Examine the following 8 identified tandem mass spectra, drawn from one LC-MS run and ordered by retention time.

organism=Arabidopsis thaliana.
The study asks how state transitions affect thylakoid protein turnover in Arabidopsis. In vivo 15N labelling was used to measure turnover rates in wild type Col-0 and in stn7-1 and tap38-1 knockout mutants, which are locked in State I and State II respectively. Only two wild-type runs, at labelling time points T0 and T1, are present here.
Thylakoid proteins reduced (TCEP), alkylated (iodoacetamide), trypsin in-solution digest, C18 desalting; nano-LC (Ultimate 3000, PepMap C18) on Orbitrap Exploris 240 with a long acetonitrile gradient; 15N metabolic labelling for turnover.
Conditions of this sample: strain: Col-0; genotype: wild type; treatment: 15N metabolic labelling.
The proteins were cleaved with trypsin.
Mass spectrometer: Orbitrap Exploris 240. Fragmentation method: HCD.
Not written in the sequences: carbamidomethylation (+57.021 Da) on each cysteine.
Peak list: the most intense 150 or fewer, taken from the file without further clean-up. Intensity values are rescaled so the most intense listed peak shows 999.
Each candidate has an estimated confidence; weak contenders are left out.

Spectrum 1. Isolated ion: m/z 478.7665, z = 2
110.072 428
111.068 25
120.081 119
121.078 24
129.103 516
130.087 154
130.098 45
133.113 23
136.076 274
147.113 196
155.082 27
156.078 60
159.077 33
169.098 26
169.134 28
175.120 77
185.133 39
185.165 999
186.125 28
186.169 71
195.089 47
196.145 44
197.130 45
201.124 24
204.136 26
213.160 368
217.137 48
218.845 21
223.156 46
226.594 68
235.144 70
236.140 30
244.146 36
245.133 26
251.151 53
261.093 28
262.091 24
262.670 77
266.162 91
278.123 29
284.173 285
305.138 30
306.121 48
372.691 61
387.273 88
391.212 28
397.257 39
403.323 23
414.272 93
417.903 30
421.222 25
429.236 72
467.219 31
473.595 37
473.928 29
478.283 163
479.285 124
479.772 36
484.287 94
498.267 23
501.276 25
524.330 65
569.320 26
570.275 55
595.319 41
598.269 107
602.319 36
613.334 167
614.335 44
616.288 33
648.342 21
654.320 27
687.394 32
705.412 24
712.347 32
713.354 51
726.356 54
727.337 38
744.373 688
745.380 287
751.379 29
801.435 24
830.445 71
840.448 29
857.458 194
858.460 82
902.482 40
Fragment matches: y1 at 147.113 | y2 at 284.173 | y3 at 397.257 | y4 at 484.287 | y5 at 613.334 | y6 at 744.373 | y6++ at 372.691 | y7 at 857.458 | y7++ at 429.236 | b2 at 213.160 | y1-H2O at 129.103 | y1-NH3 at 130.087 | y2-H2O at 266.162 | y5-H2O at 595.319 | y6-H2O at 726.356 | a2 at 185.165 | int SI at 201.124 | int LM-CO at 217.137 | int IH-CO at 223.156 | int LM at 245.133 | int IH at 251.151 | int ME at 261.093 | imm H at 110.072 | a2 13C at 186.169 | y5 13C at 614.335 | y6 13C at 745.380 | y7 13C at 858.460
Peptide: VLMESIHK
Certainty: 99%
Precursor error: +2.5 ppm

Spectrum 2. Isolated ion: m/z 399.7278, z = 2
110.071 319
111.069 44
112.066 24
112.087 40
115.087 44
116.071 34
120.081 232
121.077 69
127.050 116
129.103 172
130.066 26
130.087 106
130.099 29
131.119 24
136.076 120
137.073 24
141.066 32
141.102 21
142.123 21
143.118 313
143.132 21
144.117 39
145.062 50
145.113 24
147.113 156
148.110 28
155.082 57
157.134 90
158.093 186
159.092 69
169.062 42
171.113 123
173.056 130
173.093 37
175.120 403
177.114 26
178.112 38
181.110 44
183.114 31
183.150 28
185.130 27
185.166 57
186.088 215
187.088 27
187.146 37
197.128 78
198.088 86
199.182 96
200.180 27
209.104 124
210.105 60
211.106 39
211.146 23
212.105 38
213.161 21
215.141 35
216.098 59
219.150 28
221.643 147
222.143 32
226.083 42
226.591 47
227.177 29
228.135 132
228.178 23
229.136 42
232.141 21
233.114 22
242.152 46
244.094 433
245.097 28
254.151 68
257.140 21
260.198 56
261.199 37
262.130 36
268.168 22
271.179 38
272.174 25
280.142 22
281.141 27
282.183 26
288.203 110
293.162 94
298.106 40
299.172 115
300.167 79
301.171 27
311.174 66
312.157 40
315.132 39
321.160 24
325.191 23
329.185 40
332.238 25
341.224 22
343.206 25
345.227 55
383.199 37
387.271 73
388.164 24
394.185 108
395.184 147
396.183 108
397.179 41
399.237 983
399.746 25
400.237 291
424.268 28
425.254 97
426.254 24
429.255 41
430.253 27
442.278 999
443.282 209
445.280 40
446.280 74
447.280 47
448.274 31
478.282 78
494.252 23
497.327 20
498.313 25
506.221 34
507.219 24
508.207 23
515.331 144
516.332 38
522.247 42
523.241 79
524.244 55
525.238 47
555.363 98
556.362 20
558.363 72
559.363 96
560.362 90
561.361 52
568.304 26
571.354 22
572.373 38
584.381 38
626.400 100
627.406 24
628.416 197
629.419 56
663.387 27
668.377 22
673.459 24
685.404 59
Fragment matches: y1 at 175.120 | y2 at 288.203 | y3 at 345.227 | y4 at 442.278 | y4++ at 221.643 | y5 at 555.363 | y6 at 626.400 | b2 at 173.056 | b3 at 244.094 | y1-NH3 at 158.093 | y2-NH3 at 271.179 | y4-H2O at 424.268 | y4-NH3 at 425.254 | b3-H2O at 226.083 | a2 at 145.062 | a3 at 216.098 | int LPG at 268.168 | int ALP at 282.183 | imm R-NH3 at 112.087 | y4++ 13C at 222.143 | b3 13C at 245.097 | y4-NH3 13C at 426.254 | y4 13C at 443.282 | y5 13C at 556.362 | y6 13C at 627.406
Peptide: GDALPGLR
Certainty: 99%
Precursor error: +1.9 ppm

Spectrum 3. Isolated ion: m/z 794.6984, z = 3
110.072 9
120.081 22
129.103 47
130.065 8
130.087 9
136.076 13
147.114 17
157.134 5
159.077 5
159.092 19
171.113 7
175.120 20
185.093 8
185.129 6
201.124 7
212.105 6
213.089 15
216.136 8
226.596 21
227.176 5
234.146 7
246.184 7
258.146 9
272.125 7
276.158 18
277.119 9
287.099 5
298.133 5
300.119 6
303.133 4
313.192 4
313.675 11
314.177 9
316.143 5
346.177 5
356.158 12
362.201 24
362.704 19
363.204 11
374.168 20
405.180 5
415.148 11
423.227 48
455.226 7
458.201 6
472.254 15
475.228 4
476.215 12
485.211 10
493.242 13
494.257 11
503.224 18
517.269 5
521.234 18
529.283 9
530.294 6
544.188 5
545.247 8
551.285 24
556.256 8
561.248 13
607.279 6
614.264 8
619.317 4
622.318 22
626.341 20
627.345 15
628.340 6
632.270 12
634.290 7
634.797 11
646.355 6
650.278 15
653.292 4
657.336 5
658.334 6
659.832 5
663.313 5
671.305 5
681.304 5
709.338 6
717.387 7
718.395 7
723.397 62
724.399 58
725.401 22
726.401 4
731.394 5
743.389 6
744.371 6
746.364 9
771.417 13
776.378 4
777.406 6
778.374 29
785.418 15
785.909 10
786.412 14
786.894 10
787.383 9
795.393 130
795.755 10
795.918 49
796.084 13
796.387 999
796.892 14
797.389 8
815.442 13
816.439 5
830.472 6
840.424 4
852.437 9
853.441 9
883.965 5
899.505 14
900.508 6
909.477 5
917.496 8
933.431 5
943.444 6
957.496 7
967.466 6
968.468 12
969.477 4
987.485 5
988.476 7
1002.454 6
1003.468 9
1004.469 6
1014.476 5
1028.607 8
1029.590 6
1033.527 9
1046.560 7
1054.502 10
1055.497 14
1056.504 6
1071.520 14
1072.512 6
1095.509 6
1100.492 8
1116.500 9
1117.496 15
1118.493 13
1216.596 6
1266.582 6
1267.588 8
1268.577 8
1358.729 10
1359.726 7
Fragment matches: y1 at 175.120 | y4 at 529.283 | y5 at 626.341 | y5++ at 313.675 | y6 at 723.397 | y6++ at 362.201 | y7 at 852.437 | y8 at 967.466 | y9 at 1054.502 | y11 at 1266.582 | b2 at 216.136 | b5 at 561.248 | b9 at 1002.454 | b10 at 1116.500 | b11++ at 607.279 | y8-H2O++ at 475.228 | b5-H2O++ at 272.125 | imm W at 159.092 | y6++ 13C at 362.704 | y6++ 13C2 at 363.204 | y5 13C at 627.345 | y6 13C at 724.399 | y6 13C2 at 725.401 | y6 13C3 at 726.401 | y7 13C at 853.441 | y9 13C at 1055.497 | y9 13C2 at 1056.504 | y11 13C at 1267.588
Peptide: SKESEPSWANPDSDEPPPWAR
Certainty: 90%
Precursor error: +7.3 ppm

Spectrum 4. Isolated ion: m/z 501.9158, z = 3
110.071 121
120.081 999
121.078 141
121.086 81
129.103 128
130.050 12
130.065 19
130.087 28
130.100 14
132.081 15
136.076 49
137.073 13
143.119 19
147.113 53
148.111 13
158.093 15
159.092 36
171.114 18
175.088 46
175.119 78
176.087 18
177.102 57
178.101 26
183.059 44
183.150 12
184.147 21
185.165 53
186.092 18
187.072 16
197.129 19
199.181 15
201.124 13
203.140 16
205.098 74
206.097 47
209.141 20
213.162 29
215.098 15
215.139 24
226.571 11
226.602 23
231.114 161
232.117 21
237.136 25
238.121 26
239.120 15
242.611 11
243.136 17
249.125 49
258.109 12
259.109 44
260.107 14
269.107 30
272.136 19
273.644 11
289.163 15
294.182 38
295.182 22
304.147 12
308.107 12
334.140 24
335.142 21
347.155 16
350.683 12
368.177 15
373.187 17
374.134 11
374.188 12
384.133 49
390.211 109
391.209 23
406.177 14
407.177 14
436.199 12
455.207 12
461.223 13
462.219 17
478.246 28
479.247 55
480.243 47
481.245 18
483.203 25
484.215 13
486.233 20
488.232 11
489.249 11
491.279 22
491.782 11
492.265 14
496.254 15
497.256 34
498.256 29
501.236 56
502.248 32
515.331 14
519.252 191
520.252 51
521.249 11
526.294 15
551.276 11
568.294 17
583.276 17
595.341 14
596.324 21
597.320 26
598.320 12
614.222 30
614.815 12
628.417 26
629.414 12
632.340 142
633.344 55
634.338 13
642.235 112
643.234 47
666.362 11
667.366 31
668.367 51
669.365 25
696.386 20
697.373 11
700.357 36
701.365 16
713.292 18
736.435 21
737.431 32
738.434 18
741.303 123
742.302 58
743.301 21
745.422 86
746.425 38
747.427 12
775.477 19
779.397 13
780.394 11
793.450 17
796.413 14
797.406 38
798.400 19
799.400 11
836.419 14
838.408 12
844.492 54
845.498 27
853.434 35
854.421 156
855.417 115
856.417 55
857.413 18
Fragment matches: y1 at 175.119 | y2 at 289.163 | y3 at 390.211 | y4 at 519.252 | y5 at 632.340 | y6 at 745.422 | y7 at 844.492 | y8++ at 491.279 | y1-NH3 at 158.093 | y2-NH3 at 272.136 | y3-NH3 at 373.187 | b2-H2O at 259.109 | b3-H2O at 374.134 | b5-H2O at 642.235 | b6-H2O at 741.303 | a2 at 249.125 | int VI-CO at 185.165 | int HV-CO at 209.141 | int VI at 213.162 | int IE-CO at 215.139 | int HV at 237.136 | int IE at 243.136 | int MH at 269.107 | int MHV at 368.177 | int DMH at 384.133 | int DMHV at 483.203 | imm H at 110.071 | imm F at 120.081 | imm F 13C at 121.086 | y8++ 13C at 491.782 | y4 13C at 520.252 | y5 13C at 633.344 | b5-H2O 13C at 643.234 | b6-H2O 13C at 742.302 | b6-H2O 13C2 at 743.301 | y6 13C at 746.425 | y6 13C2 at 747.427 | y7 13C at 845.498
Peptide: EFDMHVIIETNR
Certainty: 99%
Precursor error: +4.5 ppm | Taxon: Arabidopsis thaliana

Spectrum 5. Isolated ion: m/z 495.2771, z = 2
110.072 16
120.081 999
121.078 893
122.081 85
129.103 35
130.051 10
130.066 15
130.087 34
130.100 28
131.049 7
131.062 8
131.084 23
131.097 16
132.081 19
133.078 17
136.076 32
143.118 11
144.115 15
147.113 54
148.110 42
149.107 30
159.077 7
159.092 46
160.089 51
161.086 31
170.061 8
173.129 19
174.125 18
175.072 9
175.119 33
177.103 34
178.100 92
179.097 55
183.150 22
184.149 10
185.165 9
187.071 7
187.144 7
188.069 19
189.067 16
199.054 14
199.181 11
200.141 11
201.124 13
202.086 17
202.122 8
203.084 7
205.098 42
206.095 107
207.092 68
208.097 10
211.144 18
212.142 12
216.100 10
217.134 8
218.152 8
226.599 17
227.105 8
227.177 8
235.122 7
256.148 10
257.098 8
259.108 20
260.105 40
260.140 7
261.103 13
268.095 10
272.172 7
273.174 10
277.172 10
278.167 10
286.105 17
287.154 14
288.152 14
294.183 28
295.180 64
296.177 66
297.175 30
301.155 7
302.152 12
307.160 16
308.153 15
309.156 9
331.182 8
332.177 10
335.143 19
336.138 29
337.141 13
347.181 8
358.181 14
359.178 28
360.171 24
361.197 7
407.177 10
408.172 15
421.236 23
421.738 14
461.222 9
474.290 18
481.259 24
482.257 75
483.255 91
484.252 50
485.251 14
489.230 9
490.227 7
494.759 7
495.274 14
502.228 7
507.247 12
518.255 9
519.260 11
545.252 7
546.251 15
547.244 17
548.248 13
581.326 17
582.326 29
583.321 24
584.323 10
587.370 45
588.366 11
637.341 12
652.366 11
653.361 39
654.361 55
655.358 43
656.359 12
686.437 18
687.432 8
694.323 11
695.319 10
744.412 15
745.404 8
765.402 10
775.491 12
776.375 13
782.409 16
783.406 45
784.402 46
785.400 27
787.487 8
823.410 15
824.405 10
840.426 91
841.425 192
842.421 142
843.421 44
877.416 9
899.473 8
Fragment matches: y1 at 175.119 | y2 at 361.197 | y3 at 474.290 | y4 at 587.370 | y5 at 686.437 | y6 at 787.487 | b3-H2O at 286.105 | a2 at 175.072 | p++ at 495.274 | imm W at 159.092
Peptide: DSTVLLWR
Certainty: 90%
Precursor error: +5.5 ppm

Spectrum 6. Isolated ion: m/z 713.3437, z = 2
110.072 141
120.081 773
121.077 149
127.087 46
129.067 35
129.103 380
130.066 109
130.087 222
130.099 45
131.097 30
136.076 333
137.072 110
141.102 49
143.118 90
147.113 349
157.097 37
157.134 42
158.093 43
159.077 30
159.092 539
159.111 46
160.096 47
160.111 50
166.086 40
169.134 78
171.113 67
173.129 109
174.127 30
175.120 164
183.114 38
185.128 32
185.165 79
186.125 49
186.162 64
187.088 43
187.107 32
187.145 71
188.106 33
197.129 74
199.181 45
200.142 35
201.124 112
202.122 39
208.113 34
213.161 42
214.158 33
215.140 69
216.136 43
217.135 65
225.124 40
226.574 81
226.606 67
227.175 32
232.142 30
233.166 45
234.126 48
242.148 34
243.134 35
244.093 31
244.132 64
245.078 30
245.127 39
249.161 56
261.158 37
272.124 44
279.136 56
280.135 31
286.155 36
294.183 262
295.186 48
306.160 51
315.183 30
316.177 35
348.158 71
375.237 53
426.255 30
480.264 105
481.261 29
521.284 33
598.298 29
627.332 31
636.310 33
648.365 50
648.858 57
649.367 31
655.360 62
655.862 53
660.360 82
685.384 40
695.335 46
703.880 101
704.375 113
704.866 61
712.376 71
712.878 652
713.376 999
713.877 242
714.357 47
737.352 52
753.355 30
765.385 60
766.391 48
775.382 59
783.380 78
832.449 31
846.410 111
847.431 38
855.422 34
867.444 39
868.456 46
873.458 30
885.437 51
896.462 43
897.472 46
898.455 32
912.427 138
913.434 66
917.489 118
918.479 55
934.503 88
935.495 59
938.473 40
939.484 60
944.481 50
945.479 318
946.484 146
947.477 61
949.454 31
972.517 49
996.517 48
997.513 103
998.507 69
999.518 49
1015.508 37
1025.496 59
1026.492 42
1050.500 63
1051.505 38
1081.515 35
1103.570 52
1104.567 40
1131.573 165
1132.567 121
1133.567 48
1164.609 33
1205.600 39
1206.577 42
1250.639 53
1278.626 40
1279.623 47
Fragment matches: y1 at 175.120 | y2 at 232.142 | y5 at 521.284 | y6 at 636.310 | y7 at 783.380 | y8 at 912.427 | y9 at 1025.496 | b2 at 157.097 | b3 at 272.124 | y1-NH3 at 158.093 | y3-NH3 at 286.155 | a2 at 129.103 | a3 at 244.132 | imm F at 120.081 | y8 13C at 913.434 | y9 13C at 1026.492
Peptide: VGDELEFDFAAGR
Certainty: 99%
Precursor error: +11.0 ppm | Taxon: Arabidopsis thaliana

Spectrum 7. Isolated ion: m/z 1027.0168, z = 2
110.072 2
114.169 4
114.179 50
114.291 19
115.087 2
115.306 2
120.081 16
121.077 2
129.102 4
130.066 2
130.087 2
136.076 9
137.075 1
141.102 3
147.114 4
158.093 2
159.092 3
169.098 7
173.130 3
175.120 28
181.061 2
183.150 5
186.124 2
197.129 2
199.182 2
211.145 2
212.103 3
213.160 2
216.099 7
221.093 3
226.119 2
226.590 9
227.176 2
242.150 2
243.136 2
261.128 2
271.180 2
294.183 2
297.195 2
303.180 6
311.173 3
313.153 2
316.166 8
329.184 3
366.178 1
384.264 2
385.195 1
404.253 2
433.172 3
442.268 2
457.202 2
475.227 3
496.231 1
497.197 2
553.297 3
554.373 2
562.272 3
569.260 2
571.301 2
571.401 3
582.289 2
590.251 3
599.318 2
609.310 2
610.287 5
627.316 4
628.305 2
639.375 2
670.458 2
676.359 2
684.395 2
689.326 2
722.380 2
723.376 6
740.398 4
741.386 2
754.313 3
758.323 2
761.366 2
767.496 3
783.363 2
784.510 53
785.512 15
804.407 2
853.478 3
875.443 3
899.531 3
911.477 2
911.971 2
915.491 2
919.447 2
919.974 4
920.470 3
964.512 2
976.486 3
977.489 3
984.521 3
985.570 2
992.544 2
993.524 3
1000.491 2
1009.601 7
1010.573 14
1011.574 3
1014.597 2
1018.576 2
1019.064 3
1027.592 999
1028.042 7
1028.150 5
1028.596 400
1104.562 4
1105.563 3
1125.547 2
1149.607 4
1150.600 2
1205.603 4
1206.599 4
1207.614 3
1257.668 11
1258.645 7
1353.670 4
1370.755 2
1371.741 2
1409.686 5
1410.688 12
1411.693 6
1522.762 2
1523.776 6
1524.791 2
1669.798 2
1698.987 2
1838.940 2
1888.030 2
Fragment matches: y1 at 175.120 | y4 at 562.272 | y6 at 804.407 | y7 at 875.443 | y8 at 976.486 | y9 at 1104.562 | y10 at 1205.603 | y12 at 1409.686 | y13 at 1522.762 | y16++ at 919.447 | b2 at 216.099 | b3 at 313.153 | y1-NH3 at 158.093 | b4-H2O at 366.178 | b6-NH3 at 627.316 | imm F at 120.081 | imm W at 159.092 | y8 13C at 977.489 | y9 13C at 1105.563 | y10 13C at 1206.599
Peptide: SQPAFLGFTQTAEIWNSR
Certainty: 99%
Precursor error: +6.1 ppm

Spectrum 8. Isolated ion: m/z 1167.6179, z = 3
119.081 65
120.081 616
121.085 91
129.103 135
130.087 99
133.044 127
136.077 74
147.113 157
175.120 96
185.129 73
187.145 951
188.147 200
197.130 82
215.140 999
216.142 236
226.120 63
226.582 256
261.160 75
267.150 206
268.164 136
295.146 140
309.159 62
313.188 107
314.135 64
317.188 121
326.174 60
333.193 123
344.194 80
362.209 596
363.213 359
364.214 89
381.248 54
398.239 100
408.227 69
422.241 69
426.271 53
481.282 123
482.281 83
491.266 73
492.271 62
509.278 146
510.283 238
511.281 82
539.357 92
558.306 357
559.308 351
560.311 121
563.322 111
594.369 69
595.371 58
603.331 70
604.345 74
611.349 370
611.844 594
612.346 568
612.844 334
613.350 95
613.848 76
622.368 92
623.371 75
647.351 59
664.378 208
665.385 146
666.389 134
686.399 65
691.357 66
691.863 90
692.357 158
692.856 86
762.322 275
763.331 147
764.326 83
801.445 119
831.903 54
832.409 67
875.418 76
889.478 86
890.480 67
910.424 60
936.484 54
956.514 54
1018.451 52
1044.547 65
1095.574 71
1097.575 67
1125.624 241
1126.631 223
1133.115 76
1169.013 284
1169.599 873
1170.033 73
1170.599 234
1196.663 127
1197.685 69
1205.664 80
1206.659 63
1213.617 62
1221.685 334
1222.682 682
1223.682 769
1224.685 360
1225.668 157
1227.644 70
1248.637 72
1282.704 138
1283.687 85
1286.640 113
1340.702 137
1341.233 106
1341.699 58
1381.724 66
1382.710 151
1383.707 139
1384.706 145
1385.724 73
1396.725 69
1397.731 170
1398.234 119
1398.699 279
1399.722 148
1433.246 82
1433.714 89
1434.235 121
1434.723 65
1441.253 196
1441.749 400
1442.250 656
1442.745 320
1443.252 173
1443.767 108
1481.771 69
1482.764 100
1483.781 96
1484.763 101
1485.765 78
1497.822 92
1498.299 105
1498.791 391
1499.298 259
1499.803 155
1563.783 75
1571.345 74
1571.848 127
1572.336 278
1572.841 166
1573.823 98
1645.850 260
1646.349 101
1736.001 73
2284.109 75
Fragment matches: y1 at 147.113 | y2 at 333.193 | y4 at 558.306 | y5 at 686.399 | y10 at 1221.685 | y10++ at 611.349 | y11 at 1381.724 | y11++ at 691.357 | y12 at 1482.764 | b2 at 215.140 | b3 at 362.209 | b4 at 509.278 | b5 at 622.368 | b12 at 1396.725 | y1-H2O at 129.103 | y1-NH3 at 130.087 | y18-NH3++ at 1044.547 | b2-H2O at 197.130 | b3-H2O at 344.194 | b4-H2O at 491.266 | b5-H2O at 604.345 | b15-H2O at 1645.850 | b25-NH3++ at 1399.722 | a2 at 187.145 | a4 at 481.282 | a5 at 594.369 | int PVA at 268.164 | int PPN at 309.159 | int PVAI at 381.248 | int LFF at 408.227 | int PPNI at 422.241 | int PPNINK at 664.378 | imm F at 120.081 | imm C(cam) at 133.044 | imm F 13C at 121.085 | a2 13C at 188.147 | b2 13C at 216.142 | a4 13C at 482.281 | b5 13C at 623.371 | int PPNINK 13C at 665.385 | y11++ 13C at 691.863
Peptide: TLFFLSDDSTLRPVAIELTCPPNINKPQWK
Certainty: 90%
Precursor error: +4.1 ppm